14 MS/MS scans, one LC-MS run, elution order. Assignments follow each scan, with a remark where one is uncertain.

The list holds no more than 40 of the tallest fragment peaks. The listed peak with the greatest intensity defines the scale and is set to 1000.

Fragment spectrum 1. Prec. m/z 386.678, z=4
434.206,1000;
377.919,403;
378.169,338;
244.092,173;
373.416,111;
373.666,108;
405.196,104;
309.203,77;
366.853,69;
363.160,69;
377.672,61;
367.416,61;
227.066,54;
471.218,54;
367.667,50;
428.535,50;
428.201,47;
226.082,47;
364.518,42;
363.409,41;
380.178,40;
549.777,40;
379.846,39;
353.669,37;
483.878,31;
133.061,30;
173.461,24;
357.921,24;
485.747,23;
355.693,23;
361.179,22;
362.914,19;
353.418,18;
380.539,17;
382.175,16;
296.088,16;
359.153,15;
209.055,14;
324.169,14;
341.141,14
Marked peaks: 226.082 b(2)-H2O, 227.066 b(2)-NH3, 244.092 b(2), 324.169 y(8)+++, 357.921 y(12)++++, 366.853 y(9)+++, 382.175 parent-H2O++++, 405.196 y(10)+++, 434.206 y(11)+++, 485.747 y(8)++, 549.777 y(9)++
Top hit: DQSDQC[+57.0215]LREHAGK
Confidence: 90%

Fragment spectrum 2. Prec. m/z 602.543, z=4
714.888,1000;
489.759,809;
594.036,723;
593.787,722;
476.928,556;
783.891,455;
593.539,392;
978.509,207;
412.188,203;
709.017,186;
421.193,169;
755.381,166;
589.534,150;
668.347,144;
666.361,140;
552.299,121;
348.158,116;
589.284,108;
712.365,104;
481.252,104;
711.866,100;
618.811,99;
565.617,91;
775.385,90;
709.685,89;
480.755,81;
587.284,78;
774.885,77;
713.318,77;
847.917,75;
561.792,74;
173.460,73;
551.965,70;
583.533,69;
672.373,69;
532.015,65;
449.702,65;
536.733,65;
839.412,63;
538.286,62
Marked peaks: 348.158 b(8)-H2O++, 412.188 b(9)-H2O++, 421.193 b(9)++, 449.702 b(10)++, 536.733 b(12)++, 561.792 y(10)++, 565.617 y(16)+++, 618.811 y(11)++, 668.347 y(12)++, 711.866 y(13)++, 712.365 y(13)++ isotope, 713.318 b(8), 755.381 y(14)++, 774.885 y(15)-H2O++, 775.385 y(15)-NH3++, 783.891 y(15)++, 839.412 y(16)-NH3++, 847.917 y(16)++
Top hit: THSAASGTQGSSVNPEPLHSSLDK
Confidence: 90%

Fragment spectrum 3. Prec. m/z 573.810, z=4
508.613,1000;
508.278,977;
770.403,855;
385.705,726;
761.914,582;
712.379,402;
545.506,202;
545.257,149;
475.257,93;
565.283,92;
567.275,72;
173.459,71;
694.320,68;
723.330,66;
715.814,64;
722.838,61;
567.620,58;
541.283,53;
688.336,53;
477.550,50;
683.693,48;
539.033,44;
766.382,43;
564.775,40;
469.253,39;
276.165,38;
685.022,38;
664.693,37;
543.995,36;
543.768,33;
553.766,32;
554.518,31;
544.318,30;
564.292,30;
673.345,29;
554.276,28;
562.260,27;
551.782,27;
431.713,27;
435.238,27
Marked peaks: 385.705 y(8)++, 475.257 b(14)+++, 508.278 b(15)+++, 508.613 b(15)+++ isotope, 673.345 y(7), 683.693 b(21)+++, 712.379 b(14)++, 761.914 b(15)++, 770.403 y(8)
Top hit: RVETPASKIPEGSAVPATDAAPK
Confidence: 60%

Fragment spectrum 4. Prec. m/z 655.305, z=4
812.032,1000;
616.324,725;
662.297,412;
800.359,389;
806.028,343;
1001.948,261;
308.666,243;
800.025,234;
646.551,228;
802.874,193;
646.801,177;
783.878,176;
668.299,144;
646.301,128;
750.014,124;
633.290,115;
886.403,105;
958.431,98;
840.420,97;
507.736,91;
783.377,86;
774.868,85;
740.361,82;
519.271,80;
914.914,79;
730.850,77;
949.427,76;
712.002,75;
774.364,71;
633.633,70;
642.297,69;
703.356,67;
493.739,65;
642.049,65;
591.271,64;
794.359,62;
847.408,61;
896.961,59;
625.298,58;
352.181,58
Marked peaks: 308.666 y(5)++, 352.181 y(6)++, 507.736 b(9)++, 519.271 y(4), 591.271 b(17)+++, 616.324 y(5), 668.299 b(20)+++, 703.356 y(6), 730.850 y(14)++, 750.014 y(21)+++, 774.364 y(15)++, 774.868 y(15)++ isotope, 794.359 y(16)-NH3++, 802.874 y(16)++, 812.032 y(23)+++, 847.408 y(8), 886.403 b(17)++, 914.914 b(18)++, 949.427 b(19)-H2O++, 958.431 b(19)++, 1001.948 b(20)++
Top hit: ALGEDARDWGSSSRDPAGSSPC[+57.0215]ALR
Confidence: 90%

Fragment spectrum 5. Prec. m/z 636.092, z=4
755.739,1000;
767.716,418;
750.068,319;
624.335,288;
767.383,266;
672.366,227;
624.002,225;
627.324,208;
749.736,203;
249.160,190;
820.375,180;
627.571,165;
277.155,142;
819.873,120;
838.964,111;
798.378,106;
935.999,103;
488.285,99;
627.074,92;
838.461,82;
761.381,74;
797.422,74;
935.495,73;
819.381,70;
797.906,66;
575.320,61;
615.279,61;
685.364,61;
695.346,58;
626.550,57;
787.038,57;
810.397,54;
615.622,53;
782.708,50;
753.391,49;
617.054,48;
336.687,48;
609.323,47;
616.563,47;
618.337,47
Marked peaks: 249.160 a(2), 277.155 b(2), 336.687 y(6)++, 488.285 y(4), 575.320 y(5), 624.002 b(16)+++, 624.335 b(16)+++ isotope, 672.366 y(6), 685.364 b(18)+++, 755.739 y(20)+++, 935.495 b(16)++, 935.999 b(16)++ isotope
Top hit: YISEIAITTRPHQIVM[+15.9949]PSAIER
Confidence: 60%

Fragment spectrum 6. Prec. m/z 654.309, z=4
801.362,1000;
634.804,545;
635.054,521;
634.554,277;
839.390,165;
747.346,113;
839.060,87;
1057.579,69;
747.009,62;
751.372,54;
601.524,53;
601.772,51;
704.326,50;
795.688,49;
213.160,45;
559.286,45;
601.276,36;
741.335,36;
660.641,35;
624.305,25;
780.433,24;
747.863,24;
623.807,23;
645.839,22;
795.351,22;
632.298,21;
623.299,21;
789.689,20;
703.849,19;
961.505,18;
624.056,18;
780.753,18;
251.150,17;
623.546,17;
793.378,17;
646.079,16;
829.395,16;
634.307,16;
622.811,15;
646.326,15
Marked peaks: 213.160 b(2), 559.286 y(5), 601.276 y(21)++++, 601.524 y(21)++++ isotope, 601.772 y(21)++++ 2nd isotope, 660.641 y(18)+++, 703.849 y(13)++, 704.326 y(19)+++, 747.009 y(20)+++, 747.346 y(20)+++ isotope, 793.378 y(7), 801.362 y(21)+++, 829.395 b(7), 839.060 y(22)+++, 839.390 y(22)+++ isotope
Top hit: VLYQMGHEYSSNVELASFHSTSK
Confidence: 90%

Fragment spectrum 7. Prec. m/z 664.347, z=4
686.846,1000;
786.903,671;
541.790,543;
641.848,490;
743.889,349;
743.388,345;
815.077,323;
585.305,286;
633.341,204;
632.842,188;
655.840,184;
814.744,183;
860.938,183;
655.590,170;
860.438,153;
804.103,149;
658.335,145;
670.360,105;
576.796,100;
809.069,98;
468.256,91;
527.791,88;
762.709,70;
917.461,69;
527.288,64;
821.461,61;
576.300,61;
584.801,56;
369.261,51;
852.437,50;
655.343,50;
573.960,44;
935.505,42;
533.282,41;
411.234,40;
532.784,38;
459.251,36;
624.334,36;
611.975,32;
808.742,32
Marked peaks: 369.261 b(3), 411.234 b(9)++, 459.251 b(10)-H2O++, 468.256 b(10)++, 527.288 y(9)++, 532.784 b(11)-H2O++, 533.282 b(11)-NH3++, 541.790 b(11)++, 573.960 y(15)+++, 576.300 b(12)-H2O++, 576.796 b(12)-NH3++, 584.801 y(10)++, 585.305 b(12)++, 611.975 y(16)+++, 632.842 b(13)-H2O++, 633.341 b(13)-NH3++, 641.848 b(13)++, 658.335 y(11)++, 670.360 b(14)++, 686.846 y(12)++, 743.388 y(13)++, 743.889 b(15)++, 762.709 y(22)+++, 786.903 y(14)++, 814.744 y(23)+++, 815.077 y(23)+++ isotope, 821.461 b(9), 852.437 y(24)+++, 860.438 y(15)++, 860.938 y(15)++ isotope, 917.461 y(16)++, 935.505 b(10)
Top hit: VLRPPGGGSNFSLGFDEPAEQPVRK
Confidence: 90%

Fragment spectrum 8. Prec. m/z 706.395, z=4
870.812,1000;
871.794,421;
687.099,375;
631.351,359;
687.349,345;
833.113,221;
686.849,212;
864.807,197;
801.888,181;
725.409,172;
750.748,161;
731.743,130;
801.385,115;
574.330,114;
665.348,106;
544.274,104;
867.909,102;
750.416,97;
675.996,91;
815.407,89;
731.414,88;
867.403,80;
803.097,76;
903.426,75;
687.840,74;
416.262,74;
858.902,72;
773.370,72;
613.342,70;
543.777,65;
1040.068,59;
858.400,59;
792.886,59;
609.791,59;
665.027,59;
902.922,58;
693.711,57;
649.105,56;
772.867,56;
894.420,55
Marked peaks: 416.262 y(4), 574.330 y(6), 613.342 y(7)-H2O, 631.351 y(7), 693.711 b(20)+++, 731.414 b(21)+++, 731.743 b(21)+++ isotope, 750.416 b(22)+++, 750.748 b(22)+++ isotope, 833.113 y(25)+++, 870.812 y(26)+++, 1040.068 b(20)++
Top hit: LVLGDNSLAIRENRVGGVQSLGGTGALR
Confidence: 60%

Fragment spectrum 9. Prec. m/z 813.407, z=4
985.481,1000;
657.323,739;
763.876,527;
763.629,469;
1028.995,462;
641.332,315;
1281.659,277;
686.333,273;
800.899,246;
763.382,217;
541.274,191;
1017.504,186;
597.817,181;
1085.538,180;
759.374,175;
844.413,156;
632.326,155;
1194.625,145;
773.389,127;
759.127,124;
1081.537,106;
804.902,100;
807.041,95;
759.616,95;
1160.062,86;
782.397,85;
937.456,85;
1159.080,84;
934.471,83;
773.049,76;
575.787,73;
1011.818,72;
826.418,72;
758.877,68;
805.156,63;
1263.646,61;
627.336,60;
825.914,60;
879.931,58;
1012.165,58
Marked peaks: 541.274 b(10)++, 597.817 b(11)++, 632.326 b(12)-H2O++, 641.332 b(12)++, 657.323 y(18)+++, 686.333 y(19)+++, 763.382 y(28)++++, 763.629 y(28)++++ isotope, 763.876 y(28)++++ 2nd isotope, 773.049 y(21)+++, 773.389 b(15)-H2O++, 782.397 b(15)++, 800.899 y(14)++, 825.914 b(16)++, 826.418 b(16)++ isotope, 844.413 y(15)++, 879.931 y(16)++, 934.471 b(9), 985.481 y(18)++, 1017.504 y(28)+++, 1028.995 y(19)++, 1081.537 b(10), 1085.538 y(20)++, 1159.080 y(21)++, 1194.625 b(11), 1263.646 b(12)-H2O, 1281.659 b(12)
Top hit: LSPSGHQNIFLSPNASPC[+57.0215]SSPWSSPLAQRK
Confidence: 90%

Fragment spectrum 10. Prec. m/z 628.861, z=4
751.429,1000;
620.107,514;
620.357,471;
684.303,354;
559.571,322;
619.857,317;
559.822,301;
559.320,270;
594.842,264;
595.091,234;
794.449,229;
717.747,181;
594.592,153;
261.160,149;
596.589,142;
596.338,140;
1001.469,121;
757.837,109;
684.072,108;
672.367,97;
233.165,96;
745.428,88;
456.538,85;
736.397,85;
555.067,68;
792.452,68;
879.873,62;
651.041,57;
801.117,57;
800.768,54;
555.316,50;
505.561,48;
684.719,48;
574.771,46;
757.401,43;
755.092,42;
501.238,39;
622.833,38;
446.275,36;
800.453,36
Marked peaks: 233.165 a(2), 261.160 b(2), 622.833 y(10)++, 651.041 y(16)+++, 672.367 y(11)++, 717.747 y(18)+++, 736.397 y(12)++, 751.429 b(19)+++, 800.453 y(20)+++
Top hit: LFTTVRPLIQVQLSEEQIRNK
Confidence: 90%

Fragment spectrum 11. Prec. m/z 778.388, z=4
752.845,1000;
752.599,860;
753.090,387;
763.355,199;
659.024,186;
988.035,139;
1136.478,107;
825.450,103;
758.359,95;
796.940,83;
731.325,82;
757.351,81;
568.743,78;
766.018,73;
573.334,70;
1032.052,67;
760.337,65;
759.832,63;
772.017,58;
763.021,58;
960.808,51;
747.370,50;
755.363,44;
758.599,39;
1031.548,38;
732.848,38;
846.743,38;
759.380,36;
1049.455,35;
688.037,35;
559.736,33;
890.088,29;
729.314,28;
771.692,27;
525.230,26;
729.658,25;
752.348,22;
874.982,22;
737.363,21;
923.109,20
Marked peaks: 525.230 b(9)++, 559.736 b(10)-H2O++, 568.743 b(10)++, 573.334 y(5), 659.024 y(19)+++, 688.037 y(20)+++, 731.325 b(13)++, 759.832 b(14)++, 760.337 b(14)++ isotope, 796.940 y(15)++, 825.450 y(16)++, 846.743 b(24)+++, 874.982 y(17)++, 988.035 y(19)++, 1031.548 y(20)++, 1032.052 y(20)++ isotope, 1049.455 b(9), 1136.478 b(10)
Top hit: RGSMNNEM[+15.9949]LSPEVGPVRDPLADGVEVLGR
Confidence: 40%
Competing matches: RGSM[+15.9949]NNEMLSPEVGPVRDPLADGVEVLGR (confidence 20%)
The doubt is over which residue is modified.

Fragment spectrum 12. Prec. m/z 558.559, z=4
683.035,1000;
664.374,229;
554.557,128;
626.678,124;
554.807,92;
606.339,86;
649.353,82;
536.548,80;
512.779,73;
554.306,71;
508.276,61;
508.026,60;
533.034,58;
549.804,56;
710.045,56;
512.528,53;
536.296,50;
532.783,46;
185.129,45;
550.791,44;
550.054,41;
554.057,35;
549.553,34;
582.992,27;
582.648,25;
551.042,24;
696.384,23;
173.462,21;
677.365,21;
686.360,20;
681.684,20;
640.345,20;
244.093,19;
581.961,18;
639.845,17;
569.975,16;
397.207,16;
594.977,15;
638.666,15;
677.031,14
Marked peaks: 185.129 b(2), 244.093 int. DQ, 397.207 b(4)-H2O, 512.528 y(18)++++, 512.779 y(18)++++ isotope, 554.057 parent-H2O++++, 554.306 parent-NH3++++, 554.557 parent-NH3++++ isotope, 554.807 parent-NH3++++ 2nd isotope, 606.339 y(16)+++, 639.845 b(13)-H2O++, 640.345 b(13)-NH3++, 649.353 y(17)+++, 683.035 y(18)+++, 696.384 b(14)-H2O++
Top hit: AITEANVADRAALLLDQYRK
Confidence: 60%

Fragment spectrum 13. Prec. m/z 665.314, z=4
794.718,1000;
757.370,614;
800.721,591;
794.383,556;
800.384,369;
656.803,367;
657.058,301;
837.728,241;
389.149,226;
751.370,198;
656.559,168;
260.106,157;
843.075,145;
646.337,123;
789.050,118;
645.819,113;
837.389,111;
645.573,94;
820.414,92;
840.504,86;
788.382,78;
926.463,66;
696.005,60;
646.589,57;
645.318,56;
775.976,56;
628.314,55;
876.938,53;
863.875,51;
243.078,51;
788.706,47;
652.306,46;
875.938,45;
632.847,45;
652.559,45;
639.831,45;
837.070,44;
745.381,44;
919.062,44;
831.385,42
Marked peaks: 243.078 b(2)-NH3, 260.106 b(2), 389.149 b(3), 696.005 y(17)+++, 757.370 y(19)+++, 800.384 y(20)+++, 800.721 y(20)+++ isotope, 820.414 y(6), 843.075 y(21)+++, 875.938 y(14)++, 926.463 y(15)++
Top hit: MQEPSPHTFDDAQLQIYTLMHR
Confidence: 90%

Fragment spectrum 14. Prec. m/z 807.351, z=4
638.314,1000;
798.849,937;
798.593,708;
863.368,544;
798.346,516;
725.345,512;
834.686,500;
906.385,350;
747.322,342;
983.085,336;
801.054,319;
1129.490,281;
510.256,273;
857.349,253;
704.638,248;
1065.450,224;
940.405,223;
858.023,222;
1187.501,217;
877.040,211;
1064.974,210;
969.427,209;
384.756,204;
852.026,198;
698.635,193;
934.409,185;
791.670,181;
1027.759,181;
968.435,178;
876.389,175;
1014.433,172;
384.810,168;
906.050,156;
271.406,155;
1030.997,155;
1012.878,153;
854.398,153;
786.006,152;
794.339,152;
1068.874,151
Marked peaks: 510.256 y(4), 638.314 y(6), 725.345 y(7), 791.670 b(20)+++, 798.849 y(15)-H2O++, 863.368 b(22)+++, 906.050 b(24)+++, 906.385 b(24)+++ isotope, 968.435 y(9), 1014.433 b(17)++, 1064.974 b(18)++, 1129.490 b(19)++
Top hit: MTVAHMWFDNQIHEADTTEDQSGATFDK selected as M+1
Confidence: 90%

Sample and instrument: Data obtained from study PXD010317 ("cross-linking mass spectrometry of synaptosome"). Source organism: Mus musculus. Synaptosomes/microsomes isolated by sucrose-gradient centrifugation, cross-linked with 1 mM DSSO, reduced, alkylated, Lys-C/trypsin digested, SCX fractionated; C18 reversed-phase LC on Orbitrap with CID-MS2-MS3-ETD-MS2 acquisition. Sample conditions: run type: fraction series; strain: C57BL/6; material: hippocampus; extract: synaptosome fraction; treatment: DSSO cross-linking; fraction: SCX fraction 17. The proteins were cleaved with trypsin. Fragmentation: CID; instrument: LTQ Orbitrap Elite.